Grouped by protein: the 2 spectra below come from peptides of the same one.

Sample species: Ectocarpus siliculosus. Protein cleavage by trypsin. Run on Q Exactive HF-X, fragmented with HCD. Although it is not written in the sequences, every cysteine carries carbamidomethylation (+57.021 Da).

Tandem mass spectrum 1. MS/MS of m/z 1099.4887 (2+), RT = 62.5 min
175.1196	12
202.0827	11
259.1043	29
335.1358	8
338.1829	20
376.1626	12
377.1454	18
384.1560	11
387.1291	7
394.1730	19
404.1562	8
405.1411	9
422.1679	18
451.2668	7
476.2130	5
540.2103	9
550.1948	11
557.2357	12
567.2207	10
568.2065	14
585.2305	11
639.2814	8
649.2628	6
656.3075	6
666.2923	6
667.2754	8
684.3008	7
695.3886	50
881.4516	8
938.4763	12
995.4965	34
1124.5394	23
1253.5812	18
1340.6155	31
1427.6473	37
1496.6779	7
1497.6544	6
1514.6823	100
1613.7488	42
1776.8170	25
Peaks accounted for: 175.12 [y1 +R] | 338.18 [y2 +Y] | 451.27 [y3 +I] | 695.39 [y5 +PF] | 881.45 [y7 +GE] | 938.48 [y8 +G] | 995.50 [y9 +G] | 1124.54 [y10 +E] | 1253.58 [y11 +E] | 1340.62 [y12 +S] | 1427.65 [y13 +S] | 1514.68 [y14 +S] | 1613.75 [y15 +V] | 1776.82 [y16 +Y] | 202.08 [b2 +SN] | 259.10 [b3 +G] | 422.17 [b4 +Y] | 585.23 [b5 +Y] | 684.30 [b6 +V] | 1496.68 [y14-H2O] | 1497.65 [y14-NH3] | 404.16 [b4-H2O] | 405.14 [b4-NH3] | 567.22 [b5-H2O] | 568.21 [b5-NH3] | 666.29 [b6-H2O] | 667.28 [b6-NH3] | 394.17 [a4] | 557.24 [a5] | 656.31 [a6] | 335.14 [internal-NGY] | 384.16 [internal-GYY]
Peptide candidates:
1) SNGYYVSSSEEGGGEPFIYR (firm, 99%)

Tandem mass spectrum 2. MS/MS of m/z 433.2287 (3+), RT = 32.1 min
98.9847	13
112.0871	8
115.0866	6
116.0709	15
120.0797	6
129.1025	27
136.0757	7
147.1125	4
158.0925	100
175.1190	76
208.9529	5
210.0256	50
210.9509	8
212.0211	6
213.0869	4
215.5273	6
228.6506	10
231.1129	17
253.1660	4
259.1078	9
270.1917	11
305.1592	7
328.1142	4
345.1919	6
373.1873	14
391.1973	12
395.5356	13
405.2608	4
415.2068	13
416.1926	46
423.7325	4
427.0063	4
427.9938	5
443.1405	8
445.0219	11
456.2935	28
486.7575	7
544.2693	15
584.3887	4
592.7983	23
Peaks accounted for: 175.12 [y1 +R] | 456.29 [y4 +PAL] | 228.65 [y4 2+] | 584.39 [y5 +K] | 486.76 [y9 2+] | 544.27 [y10 2+ +D] | 592.80 [y11 2+ +P] | 395.54 [y11 3+] | 158.09 [y1-NH3] | 270.19 [y2-H2O] | 213.09 [internal-PD] | 328.11 [internal-PDD] | 443.14 [internal-PDDD] | 112.09 [Imm-R-NH3]
Peptide candidates:
1) LPDDDSAKPALR (firm, 99%)

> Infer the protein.
peptidylprolyl isomerase (Esi_0125_0019, D7FIZ9).

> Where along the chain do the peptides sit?
LPDDDSAKPALR (85-96), SNGYYVSSSEEGGGEPFIYR (141-160).

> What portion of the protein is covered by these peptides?
32 of 234 amino acid residues (14%).